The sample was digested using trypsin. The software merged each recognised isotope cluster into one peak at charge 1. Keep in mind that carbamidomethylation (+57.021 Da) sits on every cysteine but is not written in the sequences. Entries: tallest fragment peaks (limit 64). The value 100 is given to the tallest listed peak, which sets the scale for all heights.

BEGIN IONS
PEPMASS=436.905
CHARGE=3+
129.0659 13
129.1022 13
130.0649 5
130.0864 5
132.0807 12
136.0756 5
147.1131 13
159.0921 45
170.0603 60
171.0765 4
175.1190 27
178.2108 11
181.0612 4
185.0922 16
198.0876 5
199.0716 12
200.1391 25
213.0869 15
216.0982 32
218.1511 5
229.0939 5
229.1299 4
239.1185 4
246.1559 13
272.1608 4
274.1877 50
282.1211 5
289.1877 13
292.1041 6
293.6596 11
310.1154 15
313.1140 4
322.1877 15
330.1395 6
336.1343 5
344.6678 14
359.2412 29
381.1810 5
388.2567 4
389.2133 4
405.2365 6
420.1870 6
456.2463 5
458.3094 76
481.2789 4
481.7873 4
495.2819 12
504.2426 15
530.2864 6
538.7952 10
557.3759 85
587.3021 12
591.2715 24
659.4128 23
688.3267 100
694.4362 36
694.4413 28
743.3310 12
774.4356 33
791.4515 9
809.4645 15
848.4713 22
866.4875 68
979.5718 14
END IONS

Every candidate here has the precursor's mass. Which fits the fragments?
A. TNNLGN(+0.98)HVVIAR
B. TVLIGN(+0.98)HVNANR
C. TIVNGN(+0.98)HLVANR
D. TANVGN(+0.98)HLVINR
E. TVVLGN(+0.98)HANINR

The answer is A.

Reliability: confident, 99%
Ion assignments: 175.1190: y(1); 198.0876: b(2)-H2O; 199.0716: b(2)-NH3; 216.0982: b(2); 229.1299: y(2)-NH3; 246.1559: y(2); 310.1154: int GN(+0.98)H; 313.1140: b(3)-NH3; 330.1395: b(3); 359.2412: y(3); 405.2365: y(7)^2+; 458.3094: y(4); 538.7952: y(10)-NH3^2+; 557.3759: y(5); 694.4362: y(6); 809.4645: y(7); 866.4875: y(8); 979.5718: y(9)